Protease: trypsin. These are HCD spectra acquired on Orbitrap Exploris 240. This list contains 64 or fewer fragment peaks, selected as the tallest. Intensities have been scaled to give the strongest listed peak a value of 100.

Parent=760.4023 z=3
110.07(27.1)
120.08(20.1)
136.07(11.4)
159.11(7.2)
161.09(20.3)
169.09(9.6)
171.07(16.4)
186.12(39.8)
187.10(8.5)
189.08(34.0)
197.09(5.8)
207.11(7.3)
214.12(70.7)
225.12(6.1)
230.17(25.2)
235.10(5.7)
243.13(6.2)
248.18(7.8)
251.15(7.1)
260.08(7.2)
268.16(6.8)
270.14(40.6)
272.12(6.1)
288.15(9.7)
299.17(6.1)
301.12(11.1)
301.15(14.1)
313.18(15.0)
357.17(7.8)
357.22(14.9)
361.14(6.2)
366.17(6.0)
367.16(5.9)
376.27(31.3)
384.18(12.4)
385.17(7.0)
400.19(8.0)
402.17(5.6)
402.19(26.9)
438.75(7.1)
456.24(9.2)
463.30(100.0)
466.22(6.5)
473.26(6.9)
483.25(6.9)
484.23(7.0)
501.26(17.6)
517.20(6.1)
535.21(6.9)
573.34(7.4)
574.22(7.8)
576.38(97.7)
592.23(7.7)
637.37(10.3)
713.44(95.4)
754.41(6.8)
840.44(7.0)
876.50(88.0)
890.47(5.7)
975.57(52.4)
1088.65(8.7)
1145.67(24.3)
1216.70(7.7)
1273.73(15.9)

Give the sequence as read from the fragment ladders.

The 3+ precursor ion, m/z 760.4023, has neutral mass 2278.185 Da.

In the y series, reading runs from the C-terminus and begins at water plus a proton (19.018):
y1 376.27: +357.25 = K(+229.16)
y2 463.30: +87.03 = S
y3 576.38: +113.08 = L/I
y4 713.44: +137.06 = H
y5 876.50: +163.06 = Y
y6 975.57: +99.07 = V
y7 1088.65: +113.08 = L/I
y8 1145.67: +57.02 = G
y9 1216.70: +71.03 = A
y10 1273.73: +57.03 = G
Delta (MH+ - last y): 1005.46 = unidentified residues

b ladder, starting at 1.007 for a proton, read from the N-terminus:
b2 189.08: +188.07 = a gap consistent with G + M, or S + T
b3 288.15: +99.07 = V
b4 402.19: +114.04 = N
b5 501.26: +99.07 = V

Between the cleavages of b 501.26 and y 1273.73, by the precursor mass: 505.21 = unidentified residues

Sequence with mass gaps: (188.07 Da)VNV(505.21 Da)GAGLVYHLSK(+229.16). L = Leu or Ile.

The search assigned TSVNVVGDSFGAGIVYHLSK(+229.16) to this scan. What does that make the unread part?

The gap of 188.07 is TS, calculated 188.080.
The gap of 505.21 is VGDSF, calculated 505.217.
Peptide mass: 2278.216 Da (calculated).

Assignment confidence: 0.99
Ions assigned:
mz,ion
110.07,Imm-H
120.08,Imm-F
136.07,Imm-Y
159.11,int SV-CO
161.09,a2
169.09,int SV-H2O
171.07,b2-H2O
186.12,int VN-CO
187.10,int SV
189.08,b2
207.11,int SF-CO
214.12,int VN
230.17,whole tag
235.10,int SF
251.15,int HL
260.08,int GDS
270.14,b3-H2O
272.12,int VGD
288.15,b3
299.17,int GAGI
301.12,int YH
301.15,int SVN
313.18,int VNV
357.22,y4++
376.27,y1
384.18,b4-H2O
385.17,b4-NH3
400.19,int VYH
402.19,b4
438.75,y5++
463.30,y2
473.26,a5
483.25,b5-H2O
484.23,b5-NH3
501.26,b5
573.34,y8++
576.38,y3
637.37,y10++
713.44,y4
754.41,y12++
840.44,y14++
876.50,y5
975.57,y6
1088.65,y7
1145.67,y8
1216.70,y9
1273.73,y10